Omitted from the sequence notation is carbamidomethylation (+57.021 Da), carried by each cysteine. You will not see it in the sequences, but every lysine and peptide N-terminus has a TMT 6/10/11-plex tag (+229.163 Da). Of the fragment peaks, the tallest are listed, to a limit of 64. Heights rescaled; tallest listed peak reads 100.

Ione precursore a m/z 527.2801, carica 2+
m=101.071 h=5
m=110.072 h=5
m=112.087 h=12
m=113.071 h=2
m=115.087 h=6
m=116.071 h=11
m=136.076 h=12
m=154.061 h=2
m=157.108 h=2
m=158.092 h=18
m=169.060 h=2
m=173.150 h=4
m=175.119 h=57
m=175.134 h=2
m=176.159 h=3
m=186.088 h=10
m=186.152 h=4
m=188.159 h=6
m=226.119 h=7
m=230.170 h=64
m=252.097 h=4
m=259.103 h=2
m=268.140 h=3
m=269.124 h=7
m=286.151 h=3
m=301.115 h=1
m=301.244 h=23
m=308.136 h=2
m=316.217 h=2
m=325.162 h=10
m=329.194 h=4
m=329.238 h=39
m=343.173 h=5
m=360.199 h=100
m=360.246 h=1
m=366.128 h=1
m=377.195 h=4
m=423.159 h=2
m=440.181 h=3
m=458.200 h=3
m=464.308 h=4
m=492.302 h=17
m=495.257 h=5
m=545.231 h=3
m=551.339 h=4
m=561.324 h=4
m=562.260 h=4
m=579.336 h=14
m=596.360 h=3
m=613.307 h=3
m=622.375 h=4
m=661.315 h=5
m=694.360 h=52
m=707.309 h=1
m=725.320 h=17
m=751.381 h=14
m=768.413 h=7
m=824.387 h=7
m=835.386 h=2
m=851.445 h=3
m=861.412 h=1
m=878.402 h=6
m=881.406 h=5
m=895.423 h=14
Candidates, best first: {"VYSDGQR": "99%"}
Mods: only the fixed ones
Formula: C42[13C]4H73N12[15N]O15
Share of listed intensity explained: 75%
Backbone bonds with an ion: 6 of 6
From protein: Tyrosine-protein kinase Fer (FER, P16591)
Protein positions: 496-502
Measured neutral mass: 1052.546 Da
Residues the ladder does not order: none
Assignments:
360.20 → y_3
230.17 → cleaved tag
175.12 → y_1
694.36 → b_4
329.24 → b_1
301.24 → a_1
158.09 → y_1-17
492.30 → b_2
725.32 → y_6
579.34 → b_3
751.38 → b_5
112.09 → R-17 immonium
136.08 → Y immonium
186.09 → internal GQ
343.17 → y_3-17
101.07 → Q immonium
551.34 → a_3
561.32 → b_3-18
562.26 → y_5
464.31 → a_2
545.23 → y_5-17
286.15 → y_2-17
458.20 → y_4-17
157.11 → y_1-18
366.13 → internal YSD
301.12 → internal DGQ
707.31 → y_6-18

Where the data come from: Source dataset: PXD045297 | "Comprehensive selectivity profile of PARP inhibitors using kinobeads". Organism(s): Homo sapiens. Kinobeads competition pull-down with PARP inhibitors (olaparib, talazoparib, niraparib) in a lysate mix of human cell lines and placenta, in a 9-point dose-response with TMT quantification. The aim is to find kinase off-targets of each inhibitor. Lysate mix (HEK293, K-562, placenta, HepG2) incubated with kinobeads and inhibitor dose series (30 uM start, 5-fold dilution); TMT labelled, no offline fractionation, Orbitrap LC-MS/MS. Conditions of this sample: material: lysate mix of HEK293, K-562, HepG2 cells and placenta; method: kinobeads pull-down, TMT labelled. Protein digestion was performed with trypsin.